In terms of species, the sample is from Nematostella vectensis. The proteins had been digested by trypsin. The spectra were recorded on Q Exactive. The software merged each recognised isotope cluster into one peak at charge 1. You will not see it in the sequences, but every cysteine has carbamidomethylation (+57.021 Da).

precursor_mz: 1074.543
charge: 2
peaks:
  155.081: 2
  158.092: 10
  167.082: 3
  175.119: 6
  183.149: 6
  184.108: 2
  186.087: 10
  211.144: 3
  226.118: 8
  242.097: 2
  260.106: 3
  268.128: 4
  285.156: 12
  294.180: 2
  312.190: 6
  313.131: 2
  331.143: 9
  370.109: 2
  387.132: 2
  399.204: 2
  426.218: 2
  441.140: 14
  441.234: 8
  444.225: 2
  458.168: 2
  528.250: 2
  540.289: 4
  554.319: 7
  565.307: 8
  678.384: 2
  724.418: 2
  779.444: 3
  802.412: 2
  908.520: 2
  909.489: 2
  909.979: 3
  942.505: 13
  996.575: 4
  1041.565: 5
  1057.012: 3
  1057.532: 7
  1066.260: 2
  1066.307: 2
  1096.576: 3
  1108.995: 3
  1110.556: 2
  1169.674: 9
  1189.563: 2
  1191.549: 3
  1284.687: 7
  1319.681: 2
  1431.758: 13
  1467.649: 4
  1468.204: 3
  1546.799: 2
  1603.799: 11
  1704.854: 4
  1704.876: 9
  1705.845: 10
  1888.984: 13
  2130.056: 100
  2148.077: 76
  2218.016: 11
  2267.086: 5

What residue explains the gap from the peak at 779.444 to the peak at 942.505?
Measured gap 163.061 versus residue mass 163.063: a match to tyrosine (Y).

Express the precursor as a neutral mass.
2147.071 Da, the result of (m/z minus 1.00728) times 2.

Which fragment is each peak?
y1 175.119 | y5 565.307 | y6 678.384 | y7 779.444 | y8 942.505 | y9 1041.565 | y10 1169.674 | y11 1284.687 | y12 1431.758 | y13 1546.799 | y14 1603.799 | y14^2 802.412 | y15 1704.854 | y16^2 909.489 | y17 1888.984 | b2 260.106 | b3 331.143 | b4 444.225 | y1-NH3 158.092 | b2-H2O 242.097 | b3-H2O 313.131 | b4-H2O 426.218 | b5-NH3 528.250 | b11-NH3 1189.563 | prec 2148.077

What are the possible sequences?
QMALTGDFDKVYTIGSVFR
Chance of being right: 0.99
Could also be: -

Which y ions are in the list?
y1, y5, y6, y7, y8, y9, y10, y11, y12, y13, y14, y15, y16 and y17.